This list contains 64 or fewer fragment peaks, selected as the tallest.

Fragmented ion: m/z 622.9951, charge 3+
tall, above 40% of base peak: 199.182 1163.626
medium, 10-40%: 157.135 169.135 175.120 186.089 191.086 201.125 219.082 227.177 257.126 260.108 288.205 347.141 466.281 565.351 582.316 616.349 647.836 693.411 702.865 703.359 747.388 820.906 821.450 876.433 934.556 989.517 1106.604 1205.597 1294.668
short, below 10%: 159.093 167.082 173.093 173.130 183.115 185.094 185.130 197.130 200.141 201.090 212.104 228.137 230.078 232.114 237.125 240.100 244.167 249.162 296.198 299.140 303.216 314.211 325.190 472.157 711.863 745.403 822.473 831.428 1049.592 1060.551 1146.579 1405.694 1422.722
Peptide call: IISMQMGGDLQQVYKR
Estimated probability: 99%
Precursor neutral mass: 1865.963 Da
Interpreted peaks: 173.130 IS-CO internal | 175.120 y1 | 183.115 IS-H2O internal | 191.086 SM-CO internal | 199.182 a2 | 200.141 QV-CO internal | 201.125 IS internal | 219.082 SM internal | 227.177 b2 | 228.137 QV internal | 230.078 GGD internal | 232.114 MQ-CO internal | 257.126 QQ internal | 260.108 MQ internal | 296.198 b3-H2O | 303.216 y2 | 314.211 b3 | 347.141 SMQ internal | 466.281 y3 | 565.351 y4 | 582.316 y10^2+ | 647.836 y11^2+ | 693.411 y5 | 702.865 y12-H2O^2+ | 703.359 y12-NH3^2+ | 711.863 y12^2+ | 820.906 y14^2+ | 934.556 y7 | 1049.592 y8 | 1106.604 y9 | 1163.626 y10 | 1294.668 y11 | 1405.694 y12-NH3 | 1422.722 y12

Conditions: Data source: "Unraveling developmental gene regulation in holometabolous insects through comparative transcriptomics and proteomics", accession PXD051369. The sample was sourced from Bombyx mori. Conditions of this sample: material: whole animal; time: egg, freshly laid (white); stage: egg. Digestion of the proteins employed trypsin. Spectra from Orbitrap Exploris 480, fragmentation method HCD.